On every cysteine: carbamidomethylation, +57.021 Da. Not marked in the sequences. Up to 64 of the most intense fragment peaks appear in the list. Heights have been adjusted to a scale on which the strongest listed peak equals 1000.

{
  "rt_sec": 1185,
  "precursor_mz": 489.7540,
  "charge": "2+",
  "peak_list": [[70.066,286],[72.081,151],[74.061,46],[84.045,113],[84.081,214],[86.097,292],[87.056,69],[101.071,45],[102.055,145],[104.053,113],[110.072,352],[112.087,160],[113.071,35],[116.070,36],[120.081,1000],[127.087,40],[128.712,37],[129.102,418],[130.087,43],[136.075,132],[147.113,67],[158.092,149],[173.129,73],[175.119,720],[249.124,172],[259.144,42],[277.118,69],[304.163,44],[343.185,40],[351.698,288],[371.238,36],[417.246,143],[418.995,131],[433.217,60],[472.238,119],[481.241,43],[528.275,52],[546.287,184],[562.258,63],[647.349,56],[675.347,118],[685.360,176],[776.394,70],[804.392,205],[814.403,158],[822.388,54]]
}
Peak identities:
  120.08 F immonium
  175.12 y1+
  86.10 L/I immonium
  351.70 y5++
  804.39 b6+
  546.29 y4+
  685.36 y5-NH3+
  249.12 a2+
  112.09 R-NH3 immonium
  814.40 y6-NH3+
  158.09 y1-NH3+
  102.06 E immonium
  417.25 y3+
  675.35 b5+
  84.05 E-H2O immonium
  776.39 a6+
  277.12 b2+
  562.26 b4+
  433.22 b3+
  647.35 a5+
  528.28 y4-H2O+
  304.16 y2+
  481.24 parent-NH3++
  343.19 y5-NH3++
Possible sequences:
1. FERELER, 0.98
Mods: none
Calculated monoisotopic mass: 977.4930 Da
Precursor mass error: +0.4 ppm
Intensity explained: 64%
Measured neutral mass: 977.493 Da
Stretches of unproven order: F1-E2

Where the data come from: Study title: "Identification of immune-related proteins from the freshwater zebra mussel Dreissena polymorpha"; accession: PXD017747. The sample analysed here came from Dreissena polymorpha. Proteins were proteolysed with trypsin. MS instrument: Q Exactive HF.